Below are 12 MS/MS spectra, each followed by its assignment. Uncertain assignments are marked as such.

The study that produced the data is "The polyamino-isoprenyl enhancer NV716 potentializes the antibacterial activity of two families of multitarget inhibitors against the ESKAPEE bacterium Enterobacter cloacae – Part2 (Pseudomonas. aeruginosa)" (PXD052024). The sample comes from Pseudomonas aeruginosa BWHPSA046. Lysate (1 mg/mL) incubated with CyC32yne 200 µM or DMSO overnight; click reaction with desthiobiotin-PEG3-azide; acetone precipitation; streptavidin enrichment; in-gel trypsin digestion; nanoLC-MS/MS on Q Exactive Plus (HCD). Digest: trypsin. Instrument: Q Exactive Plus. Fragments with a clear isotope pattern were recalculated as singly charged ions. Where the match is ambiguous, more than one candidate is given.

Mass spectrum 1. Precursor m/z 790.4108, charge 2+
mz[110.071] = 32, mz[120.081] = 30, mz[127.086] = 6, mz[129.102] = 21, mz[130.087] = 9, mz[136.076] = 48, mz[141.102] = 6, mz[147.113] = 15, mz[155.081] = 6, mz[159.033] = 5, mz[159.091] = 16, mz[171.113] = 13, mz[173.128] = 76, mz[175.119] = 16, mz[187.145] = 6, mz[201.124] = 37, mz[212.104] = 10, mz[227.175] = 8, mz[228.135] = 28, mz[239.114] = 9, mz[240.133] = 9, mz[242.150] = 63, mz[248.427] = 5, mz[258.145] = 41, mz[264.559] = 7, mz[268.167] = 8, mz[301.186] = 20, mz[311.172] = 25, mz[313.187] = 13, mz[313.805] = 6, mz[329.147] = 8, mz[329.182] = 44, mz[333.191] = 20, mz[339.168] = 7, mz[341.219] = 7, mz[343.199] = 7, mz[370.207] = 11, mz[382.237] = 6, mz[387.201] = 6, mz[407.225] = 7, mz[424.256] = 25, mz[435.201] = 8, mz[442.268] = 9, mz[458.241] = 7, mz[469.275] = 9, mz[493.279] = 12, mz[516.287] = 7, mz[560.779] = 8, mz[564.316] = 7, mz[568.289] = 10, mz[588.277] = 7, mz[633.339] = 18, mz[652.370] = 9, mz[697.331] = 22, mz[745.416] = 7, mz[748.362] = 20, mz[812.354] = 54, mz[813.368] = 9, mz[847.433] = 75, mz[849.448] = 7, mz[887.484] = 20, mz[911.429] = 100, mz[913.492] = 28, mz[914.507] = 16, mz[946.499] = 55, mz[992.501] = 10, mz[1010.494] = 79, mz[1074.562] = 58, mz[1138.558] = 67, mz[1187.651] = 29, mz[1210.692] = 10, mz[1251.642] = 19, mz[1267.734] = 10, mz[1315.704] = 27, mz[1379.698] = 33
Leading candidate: TVGALQVVDEFVM[Oxidation]R [firm]
Peak assignments:
- 175.119: y1+
- 568.289: y4+
- 697.331: y5+
- 812.354: y6+
- 911.429: y7+
- 1010.494: y8+
- 1138.558: y9+
- 1251.642: y10+
- 1379.698: y12+
- 201.124: b2+
- 258.145: b3+
- 329.182: b4+
- 442.268: b5+
- 633.339: y5-CH4SO+
- 748.362: y6-CH4SO+
- 847.433: y7-CH4SO+
- 946.499: y8-CH4SO+
- 992.501: y8-H2O+
- 1074.562: y9-CH4SO+
- 560.779: y9-H2O++
- 1315.704: y12-CH4SO+
- 240.133: b3-H2O+
- 311.172: b4-H2O+
- 424.256: b5-H2O+
- 652.370: b7-NH3+
- 173.128: a2+
- 301.186: a4+
- 228.135: int(QV)
- 242.150: int(LQ)
- 313.187: int(ALQ)
- 341.219: int(LQV)
- 370.207: int(GALQ)
- 120.081: Imm-F

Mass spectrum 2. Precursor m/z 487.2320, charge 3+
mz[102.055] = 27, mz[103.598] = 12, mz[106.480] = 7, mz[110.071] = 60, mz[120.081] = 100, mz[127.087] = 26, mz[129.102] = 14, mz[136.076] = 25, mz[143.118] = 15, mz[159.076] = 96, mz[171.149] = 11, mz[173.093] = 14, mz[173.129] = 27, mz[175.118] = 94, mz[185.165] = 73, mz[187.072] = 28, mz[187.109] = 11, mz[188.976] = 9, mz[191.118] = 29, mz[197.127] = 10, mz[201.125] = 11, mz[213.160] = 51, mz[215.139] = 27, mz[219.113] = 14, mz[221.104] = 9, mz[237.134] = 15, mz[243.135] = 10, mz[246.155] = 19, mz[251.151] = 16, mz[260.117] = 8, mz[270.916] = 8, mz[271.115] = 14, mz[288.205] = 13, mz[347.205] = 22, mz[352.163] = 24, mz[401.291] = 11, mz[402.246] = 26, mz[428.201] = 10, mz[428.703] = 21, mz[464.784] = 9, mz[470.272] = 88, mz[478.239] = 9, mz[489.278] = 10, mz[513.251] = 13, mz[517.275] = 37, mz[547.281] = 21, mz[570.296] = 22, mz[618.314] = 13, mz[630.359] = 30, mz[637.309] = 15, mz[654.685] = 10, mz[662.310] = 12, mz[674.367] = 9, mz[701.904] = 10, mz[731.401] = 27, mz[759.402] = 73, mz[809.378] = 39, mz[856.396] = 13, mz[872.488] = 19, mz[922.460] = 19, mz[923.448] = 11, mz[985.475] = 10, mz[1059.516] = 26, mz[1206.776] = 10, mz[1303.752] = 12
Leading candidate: DADVHLFDAETAR [firm]
Peak assignments:
- 175.118: y1+
- 246.155: y2+
- 347.205: y3+
- 547.281: y5+
- 662.310: y6+
- 809.378: y7+
- 922.460: y8+
- 1059.516: y9+
- 637.309: y11++
- 187.072: b2+
- 159.076: a2+
- 352.163: int(DVH)
- 102.055: Imm-E
- 110.071: Imm-H
- 120.081: Imm-F

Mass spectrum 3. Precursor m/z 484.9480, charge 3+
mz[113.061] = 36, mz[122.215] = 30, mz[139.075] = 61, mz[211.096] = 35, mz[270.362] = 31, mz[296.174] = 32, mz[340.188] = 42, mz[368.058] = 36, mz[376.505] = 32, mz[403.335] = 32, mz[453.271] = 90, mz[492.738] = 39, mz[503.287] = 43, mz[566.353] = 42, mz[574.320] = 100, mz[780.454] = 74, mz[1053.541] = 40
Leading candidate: IPLELVDVADQLK [good]
Peak assignments:
- 503.287: y4+
- 574.320: y5+
- 453.271: b4+
- 566.353: b5+
- 780.454: b7+
- 340.188: int(PLE)

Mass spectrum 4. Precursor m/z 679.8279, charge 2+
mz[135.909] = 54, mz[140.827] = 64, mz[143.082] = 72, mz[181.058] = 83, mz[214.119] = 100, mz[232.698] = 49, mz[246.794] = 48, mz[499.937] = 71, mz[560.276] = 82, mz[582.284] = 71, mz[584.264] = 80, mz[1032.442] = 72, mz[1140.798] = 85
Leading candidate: AAALNGDM[Oxidation]PQAQR [good]
Peak assignments:
- 1032.442: y9+
- 143.082: b2+
- 214.119: b3+

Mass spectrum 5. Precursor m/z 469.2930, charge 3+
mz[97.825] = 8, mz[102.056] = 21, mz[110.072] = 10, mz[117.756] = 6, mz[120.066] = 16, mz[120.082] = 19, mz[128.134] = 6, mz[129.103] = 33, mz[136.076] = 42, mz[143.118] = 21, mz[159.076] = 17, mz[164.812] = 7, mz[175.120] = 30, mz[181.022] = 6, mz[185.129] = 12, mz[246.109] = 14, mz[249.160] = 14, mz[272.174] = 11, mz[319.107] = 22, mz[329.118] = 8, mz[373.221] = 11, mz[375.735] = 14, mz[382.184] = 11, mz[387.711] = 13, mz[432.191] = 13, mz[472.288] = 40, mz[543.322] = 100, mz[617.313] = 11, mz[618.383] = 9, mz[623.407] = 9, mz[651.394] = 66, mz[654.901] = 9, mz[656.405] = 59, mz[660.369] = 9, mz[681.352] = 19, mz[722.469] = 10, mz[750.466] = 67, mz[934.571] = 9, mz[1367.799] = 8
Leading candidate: VAGRPAVVLAVTPR [firm]
Peak assignments:
- 175.120: y1+
- 272.174: y2+
- 373.221: y3+
- 472.288: y4+
- 543.322: y5+
- 656.405: y6+
- 618.383: y12++
- 651.394: b7+
- 750.466: b8+
- 375.735: b8++
- 934.571: b10+
- 143.118: a2+
- 722.469: a8+
- 185.129: int(LA)

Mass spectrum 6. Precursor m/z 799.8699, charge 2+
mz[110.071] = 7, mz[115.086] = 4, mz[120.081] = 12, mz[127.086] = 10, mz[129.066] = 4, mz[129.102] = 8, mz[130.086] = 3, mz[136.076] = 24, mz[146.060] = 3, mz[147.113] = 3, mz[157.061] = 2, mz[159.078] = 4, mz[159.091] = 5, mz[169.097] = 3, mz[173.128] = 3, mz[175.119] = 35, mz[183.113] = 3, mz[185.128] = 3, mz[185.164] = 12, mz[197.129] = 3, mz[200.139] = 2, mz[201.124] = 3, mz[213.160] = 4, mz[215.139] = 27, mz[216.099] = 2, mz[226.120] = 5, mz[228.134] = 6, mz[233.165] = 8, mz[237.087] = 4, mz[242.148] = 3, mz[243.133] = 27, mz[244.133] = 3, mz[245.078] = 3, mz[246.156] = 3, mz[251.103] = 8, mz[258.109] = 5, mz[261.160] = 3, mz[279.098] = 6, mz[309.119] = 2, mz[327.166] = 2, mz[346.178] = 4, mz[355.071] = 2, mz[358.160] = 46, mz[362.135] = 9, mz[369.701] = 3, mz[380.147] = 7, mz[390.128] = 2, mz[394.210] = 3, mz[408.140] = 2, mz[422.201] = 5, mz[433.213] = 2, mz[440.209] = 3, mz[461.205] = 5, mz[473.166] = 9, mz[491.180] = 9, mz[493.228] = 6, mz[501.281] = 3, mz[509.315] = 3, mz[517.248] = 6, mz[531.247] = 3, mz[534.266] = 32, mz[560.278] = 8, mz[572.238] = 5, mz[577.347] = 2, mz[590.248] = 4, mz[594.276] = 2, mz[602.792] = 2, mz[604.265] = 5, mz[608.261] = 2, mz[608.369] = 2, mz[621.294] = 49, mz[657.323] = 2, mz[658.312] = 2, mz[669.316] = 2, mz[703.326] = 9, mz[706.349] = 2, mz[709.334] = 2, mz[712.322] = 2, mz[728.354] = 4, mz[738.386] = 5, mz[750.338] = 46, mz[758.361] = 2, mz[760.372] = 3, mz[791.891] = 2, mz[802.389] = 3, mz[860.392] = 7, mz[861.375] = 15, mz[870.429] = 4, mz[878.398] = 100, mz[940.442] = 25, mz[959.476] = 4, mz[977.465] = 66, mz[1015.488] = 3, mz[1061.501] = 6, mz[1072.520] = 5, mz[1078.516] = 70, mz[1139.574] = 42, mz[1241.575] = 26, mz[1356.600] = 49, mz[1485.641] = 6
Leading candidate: IEDYTVQESPFDR [firm]
Peak assignments:
- 175.119: y1+
- 534.266: y4+
- 621.294: y5+
- 750.338: y6+
- 878.398: y7+
- 977.465: y8+
- 1078.516: y9+
- 1241.575: y10+
- 1356.600: y11+
- 1485.641: y12+
- 243.133: b2+
- 358.160: b3+
- 860.392: y7-H2O+
- 861.375: y7-NH3+
- 531.247: y9-NH3++
- 604.265: b5-H2O+
- 703.326: b6-H2O+
- 215.139: a2+
- 173.128: int(TV-CO)
- 183.113: int(TV-H2O)
- 200.139: int(VQ-CO)
- 201.124: int(TV)
- 228.134: int(VQ)
- 245.078: int(ED)
- 251.103: int(DY-CO)
- 258.109: int(QE)
- 279.098: int(DY)
- 362.135: int(DYT-H2O)
- 380.147: int(DYT)
- 390.128: int(EDY-H2O)
- 408.140: int(EDY)
- 461.205: int(ESPF)
- 120.081: Imm-F
- 136.076: Imm-Y

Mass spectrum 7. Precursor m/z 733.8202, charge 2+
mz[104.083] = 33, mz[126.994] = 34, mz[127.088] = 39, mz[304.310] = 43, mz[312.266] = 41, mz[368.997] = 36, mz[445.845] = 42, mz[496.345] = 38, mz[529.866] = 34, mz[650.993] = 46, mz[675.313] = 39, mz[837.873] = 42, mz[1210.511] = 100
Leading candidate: QQPGSSPTC[Carbamidomethyl]YADR [tentative]
Peak assignments:
- 1210.511: y11+

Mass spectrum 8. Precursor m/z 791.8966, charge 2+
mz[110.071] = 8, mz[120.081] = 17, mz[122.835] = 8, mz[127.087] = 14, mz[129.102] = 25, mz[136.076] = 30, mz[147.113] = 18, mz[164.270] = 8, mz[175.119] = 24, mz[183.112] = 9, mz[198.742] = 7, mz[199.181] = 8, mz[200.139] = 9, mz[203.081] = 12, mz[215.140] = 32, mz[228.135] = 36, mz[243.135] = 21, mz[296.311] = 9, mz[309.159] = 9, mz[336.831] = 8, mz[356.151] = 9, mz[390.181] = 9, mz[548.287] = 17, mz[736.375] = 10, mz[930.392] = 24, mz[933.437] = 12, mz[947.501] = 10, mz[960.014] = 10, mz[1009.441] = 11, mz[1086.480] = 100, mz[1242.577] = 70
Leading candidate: INLGVGVYYNEEGR [good]
Peak assignments:
- 175.119: y1+
- 930.392: y7+
- 1086.480: y9+
- 1242.577: y11+
- 228.135: b2+
- 200.139: a2+
- 136.076: Imm-Y

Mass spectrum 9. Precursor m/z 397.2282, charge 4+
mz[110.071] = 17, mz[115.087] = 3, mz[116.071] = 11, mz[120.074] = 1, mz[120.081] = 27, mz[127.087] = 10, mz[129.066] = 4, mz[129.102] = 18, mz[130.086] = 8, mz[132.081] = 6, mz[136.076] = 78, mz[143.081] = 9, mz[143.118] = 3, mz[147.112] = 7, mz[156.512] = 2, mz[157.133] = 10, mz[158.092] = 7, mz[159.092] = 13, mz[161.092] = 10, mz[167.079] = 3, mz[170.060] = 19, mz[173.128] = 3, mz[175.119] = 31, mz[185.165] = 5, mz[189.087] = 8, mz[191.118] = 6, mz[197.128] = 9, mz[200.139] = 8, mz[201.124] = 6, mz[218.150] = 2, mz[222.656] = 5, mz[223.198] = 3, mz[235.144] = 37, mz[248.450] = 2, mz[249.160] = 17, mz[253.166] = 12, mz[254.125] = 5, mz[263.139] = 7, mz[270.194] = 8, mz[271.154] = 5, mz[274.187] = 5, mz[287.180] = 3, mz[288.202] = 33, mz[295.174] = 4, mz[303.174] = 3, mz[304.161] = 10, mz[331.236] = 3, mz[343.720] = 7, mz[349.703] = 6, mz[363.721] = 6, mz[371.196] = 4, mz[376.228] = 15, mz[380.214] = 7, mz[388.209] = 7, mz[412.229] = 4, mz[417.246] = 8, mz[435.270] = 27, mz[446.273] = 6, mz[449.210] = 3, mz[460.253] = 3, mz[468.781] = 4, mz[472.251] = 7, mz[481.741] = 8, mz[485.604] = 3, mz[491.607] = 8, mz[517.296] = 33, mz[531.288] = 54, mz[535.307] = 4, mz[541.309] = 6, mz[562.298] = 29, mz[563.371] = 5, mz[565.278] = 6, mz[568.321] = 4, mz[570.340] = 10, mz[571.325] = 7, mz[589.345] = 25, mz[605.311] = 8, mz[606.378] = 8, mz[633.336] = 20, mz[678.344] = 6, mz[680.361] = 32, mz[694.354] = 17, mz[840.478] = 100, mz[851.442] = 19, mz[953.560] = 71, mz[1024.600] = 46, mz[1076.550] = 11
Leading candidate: LRYEALNRPAQVR [firm]
Peak assignments:
- 175.119: y1+
- 274.187: y2+
- 570.340: y5+
- 363.721: y6++
- 840.478: y7+
- 953.560: y8+
- 1024.600: y9+
- 491.607: y12+++
- 270.194: b2+
- 562.298: b4+
- 633.336: b5+
- 158.092: y1-NH3+
- 412.229: y7-NH3++
- 568.321: y10-H2O++
- 253.166: b2-NH3+
- 127.087: b2-NH3++
- 136.076: Imm-Y

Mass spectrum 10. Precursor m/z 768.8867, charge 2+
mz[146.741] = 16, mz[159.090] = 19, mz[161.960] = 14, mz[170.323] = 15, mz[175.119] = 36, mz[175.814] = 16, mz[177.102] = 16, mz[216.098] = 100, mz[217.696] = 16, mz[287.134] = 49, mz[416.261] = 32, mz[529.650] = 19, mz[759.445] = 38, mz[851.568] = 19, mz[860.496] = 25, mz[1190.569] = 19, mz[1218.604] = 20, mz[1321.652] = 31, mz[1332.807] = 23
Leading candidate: SQASSTDTPFVIAGR [good]
Peak assignments:
- 175.119: y1+
- 416.261: y4+
- 759.445: y7+
- 860.496: y8+
- 1321.652: y13+
- 216.098: b2+
- 287.134: b3+

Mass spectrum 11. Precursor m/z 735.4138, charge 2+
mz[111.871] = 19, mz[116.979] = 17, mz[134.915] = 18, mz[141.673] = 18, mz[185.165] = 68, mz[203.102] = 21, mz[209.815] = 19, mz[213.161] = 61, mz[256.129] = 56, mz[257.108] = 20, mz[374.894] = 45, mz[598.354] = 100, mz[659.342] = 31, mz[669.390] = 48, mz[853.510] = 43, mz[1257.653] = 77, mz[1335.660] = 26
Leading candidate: VISSTEALAPGSLPK [good]
Peak assignments:
- 598.354: y6+
- 669.390: y7+
- 853.510: y9+
- 1257.653: y13+
- 213.161: b2+
- 185.165: a2+

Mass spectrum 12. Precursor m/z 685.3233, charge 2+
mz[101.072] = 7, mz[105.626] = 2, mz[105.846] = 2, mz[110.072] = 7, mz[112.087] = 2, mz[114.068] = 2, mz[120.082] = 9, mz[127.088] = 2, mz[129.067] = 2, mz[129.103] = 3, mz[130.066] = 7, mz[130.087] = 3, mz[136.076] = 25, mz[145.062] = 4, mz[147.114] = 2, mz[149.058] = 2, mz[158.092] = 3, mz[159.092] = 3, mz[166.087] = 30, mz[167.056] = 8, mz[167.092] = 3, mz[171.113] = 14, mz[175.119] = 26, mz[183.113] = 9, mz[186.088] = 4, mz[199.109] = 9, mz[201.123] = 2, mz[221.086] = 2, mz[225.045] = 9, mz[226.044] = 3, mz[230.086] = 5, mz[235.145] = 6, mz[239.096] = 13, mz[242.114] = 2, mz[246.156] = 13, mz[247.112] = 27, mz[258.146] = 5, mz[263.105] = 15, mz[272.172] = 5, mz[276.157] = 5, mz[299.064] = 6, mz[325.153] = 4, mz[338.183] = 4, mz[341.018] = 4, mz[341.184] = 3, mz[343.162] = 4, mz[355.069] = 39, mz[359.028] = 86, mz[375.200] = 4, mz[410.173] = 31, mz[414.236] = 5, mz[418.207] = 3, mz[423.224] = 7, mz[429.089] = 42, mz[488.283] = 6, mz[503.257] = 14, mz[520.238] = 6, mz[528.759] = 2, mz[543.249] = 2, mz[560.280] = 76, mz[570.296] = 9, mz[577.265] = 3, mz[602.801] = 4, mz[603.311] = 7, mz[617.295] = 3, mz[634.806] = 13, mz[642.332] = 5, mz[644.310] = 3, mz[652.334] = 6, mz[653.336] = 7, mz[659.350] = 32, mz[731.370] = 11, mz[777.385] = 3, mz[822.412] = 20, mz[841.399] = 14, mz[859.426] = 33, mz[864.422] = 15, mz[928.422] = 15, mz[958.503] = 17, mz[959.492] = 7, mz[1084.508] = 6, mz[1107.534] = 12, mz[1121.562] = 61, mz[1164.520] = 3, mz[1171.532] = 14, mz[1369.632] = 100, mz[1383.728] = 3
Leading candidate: TPSGVSYM[Oxidation]LENR [good]
Peak assignments:
- 175.119: y1+
- 418.207: y3+
- 841.399: y6+
- 928.422: y7+
- 1084.508: y9+
- 1171.532: y10+
- 634.806: y11++
- 199.109: b2+
- 343.162: b4+
- 158.092: y1-NH3+
- 864.422: y7-CH4SO+
- 577.265: y10-H2O++
- 602.801: y11-CH4SO++
- 325.153: b4-H2O+
- 171.113: a2+
- 258.146: a3+
- 112.087: Imm-R-NH3
- 136.076: Imm-Y